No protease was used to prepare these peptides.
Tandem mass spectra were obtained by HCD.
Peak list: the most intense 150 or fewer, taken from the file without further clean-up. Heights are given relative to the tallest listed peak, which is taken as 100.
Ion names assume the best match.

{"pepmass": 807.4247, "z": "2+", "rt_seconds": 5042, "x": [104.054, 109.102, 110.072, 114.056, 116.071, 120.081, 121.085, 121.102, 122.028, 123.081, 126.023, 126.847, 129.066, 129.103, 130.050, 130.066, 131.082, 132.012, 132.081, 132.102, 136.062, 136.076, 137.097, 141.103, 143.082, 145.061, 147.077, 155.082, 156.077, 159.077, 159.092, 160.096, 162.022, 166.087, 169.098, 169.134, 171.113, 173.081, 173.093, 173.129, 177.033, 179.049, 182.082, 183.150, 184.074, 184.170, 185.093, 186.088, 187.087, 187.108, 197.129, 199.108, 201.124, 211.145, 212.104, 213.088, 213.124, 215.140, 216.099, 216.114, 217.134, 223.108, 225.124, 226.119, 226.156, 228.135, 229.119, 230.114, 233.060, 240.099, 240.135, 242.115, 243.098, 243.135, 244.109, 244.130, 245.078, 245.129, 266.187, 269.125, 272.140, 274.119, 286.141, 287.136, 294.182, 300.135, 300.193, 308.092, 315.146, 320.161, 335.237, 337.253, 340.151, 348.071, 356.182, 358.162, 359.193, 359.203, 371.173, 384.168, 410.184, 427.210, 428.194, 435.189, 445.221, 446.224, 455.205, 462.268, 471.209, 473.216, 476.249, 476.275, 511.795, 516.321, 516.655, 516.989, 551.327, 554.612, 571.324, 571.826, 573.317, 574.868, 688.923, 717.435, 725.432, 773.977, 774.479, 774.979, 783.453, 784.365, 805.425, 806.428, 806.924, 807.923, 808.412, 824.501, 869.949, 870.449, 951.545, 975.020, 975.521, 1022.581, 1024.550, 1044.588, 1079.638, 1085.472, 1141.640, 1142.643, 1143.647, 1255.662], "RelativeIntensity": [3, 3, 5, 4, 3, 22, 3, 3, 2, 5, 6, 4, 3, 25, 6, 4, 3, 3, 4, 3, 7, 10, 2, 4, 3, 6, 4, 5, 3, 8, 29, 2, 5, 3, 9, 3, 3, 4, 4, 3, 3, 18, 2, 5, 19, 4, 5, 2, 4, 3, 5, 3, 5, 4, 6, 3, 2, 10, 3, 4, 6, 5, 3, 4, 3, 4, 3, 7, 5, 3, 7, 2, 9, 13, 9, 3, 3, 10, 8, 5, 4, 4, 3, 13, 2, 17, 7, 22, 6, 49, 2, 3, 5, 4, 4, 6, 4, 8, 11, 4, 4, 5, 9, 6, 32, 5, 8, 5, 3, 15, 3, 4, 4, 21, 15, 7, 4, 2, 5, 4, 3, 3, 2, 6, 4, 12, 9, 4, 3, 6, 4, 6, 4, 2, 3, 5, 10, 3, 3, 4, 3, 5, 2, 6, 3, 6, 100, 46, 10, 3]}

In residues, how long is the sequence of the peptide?
The peptide is 16 residues long.

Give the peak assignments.
y4 (359.193), y7 (725.432), y8 (824.501), y10 (1044.588), y11 (1141.640), y11 2+ (571.324), b2 (159.077), b3 (230.114), b4 (287.136), b5 (473.216), b12 (1255.662), y2-H2O (173.093), y3-H2O (244.130), b3-H2O (212.104), b4-H2O (269.125), b5-H2O (455.205), a2 (131.082), a5 (445.221), PAA internal (240.135), AGW internal (315.146), GYV internal (320.161), PGYVR internal (573.317), Y immonium (136.076), W immonium (159.092), W immonium isotope (160.096), a5 isotope (446.224), y11 2+ isotope (571.826), y11 isotope (1142.643), y11 2nd isotope (1143.647)

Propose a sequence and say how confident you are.
SAAGWPGYVRPLPAAT
P(correct): 0.99

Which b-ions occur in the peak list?
b2, b3, b4, b5 and b12.

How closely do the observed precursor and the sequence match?
The theoretical value, m/z 807.4254, yields a relative error of -0.8 ppm.

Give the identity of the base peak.
The ion y11 accounts for m/z 1141.640: the last 11 residues (PGYVRPLPAAT), charge 1+.

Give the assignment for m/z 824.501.
At m/z 824.501 the ion is y8, which denotes the last 8 residues (VRPLPAAT), charge 1+.